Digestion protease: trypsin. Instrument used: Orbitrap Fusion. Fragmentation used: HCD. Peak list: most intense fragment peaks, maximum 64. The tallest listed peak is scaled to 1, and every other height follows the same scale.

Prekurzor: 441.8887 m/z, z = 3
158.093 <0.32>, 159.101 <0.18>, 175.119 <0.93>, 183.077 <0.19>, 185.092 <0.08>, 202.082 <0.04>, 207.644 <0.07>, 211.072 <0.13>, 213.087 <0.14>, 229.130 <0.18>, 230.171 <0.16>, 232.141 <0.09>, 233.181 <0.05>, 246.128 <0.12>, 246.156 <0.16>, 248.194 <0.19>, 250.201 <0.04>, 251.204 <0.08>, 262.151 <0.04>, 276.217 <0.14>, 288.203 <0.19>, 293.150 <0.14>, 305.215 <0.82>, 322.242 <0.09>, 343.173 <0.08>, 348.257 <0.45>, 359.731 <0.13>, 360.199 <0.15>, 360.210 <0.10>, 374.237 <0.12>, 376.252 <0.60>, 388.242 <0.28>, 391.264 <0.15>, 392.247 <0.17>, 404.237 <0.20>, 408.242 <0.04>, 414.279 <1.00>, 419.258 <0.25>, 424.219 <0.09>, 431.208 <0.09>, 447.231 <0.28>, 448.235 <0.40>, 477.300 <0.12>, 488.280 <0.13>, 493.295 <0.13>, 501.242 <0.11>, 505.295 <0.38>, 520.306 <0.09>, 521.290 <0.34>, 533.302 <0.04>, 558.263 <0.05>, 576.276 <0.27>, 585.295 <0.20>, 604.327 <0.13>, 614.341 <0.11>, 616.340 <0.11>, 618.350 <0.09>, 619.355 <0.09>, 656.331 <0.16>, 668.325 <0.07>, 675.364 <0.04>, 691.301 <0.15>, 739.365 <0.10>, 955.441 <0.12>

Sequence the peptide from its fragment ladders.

The precursor has m/z 441.8887 and charge 3+, which gives a neutral mass of 1322.644 Da.

y ions: C-terminus first, starting mass water plus a proton (19.018):
y1 175.119: +156.101 = R
y2 288.203: +113.084 = L/I
y3 448.235: +160.032 = C(+57.02)
y4 585.295: +137.060 = H
y5 656.331: +71.036 = A
The last y ion falls 667.32 short of MH+, which corresponds to a gap (residues unknown)

Series: b; read from: N-terminus; start: a proton (1.007):
b1 392.247: +391.240 = S with the terminal +304.21
b2 521.290: +129.043 = E
b3 668.325: +147.035 = M(+15.99)
b4 739.365: +71.040 = A

The assignment is [TMTpro]-SEM[Oxidation]AHC[Carbamidomethyl]LR, and calculation gives its mass as 1322.640 Da. Caveat: nothing in these steps tells L from I.

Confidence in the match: confident
Peak labels:
ion	m/z
y(1)	175.119
y(2)	288.203
y(3)	448.235
y(4)	585.295
y(4)^2+	293.150
y(5)	656.331
b(1)	392.247
b(2)	521.290
b(3)	668.325
b(4)	739.365
y(1)-17	158.093
y(3)-17	431.208
b(3)-64	604.327
b(4)-64	675.364
a(2)	493.295
intact tag	305.215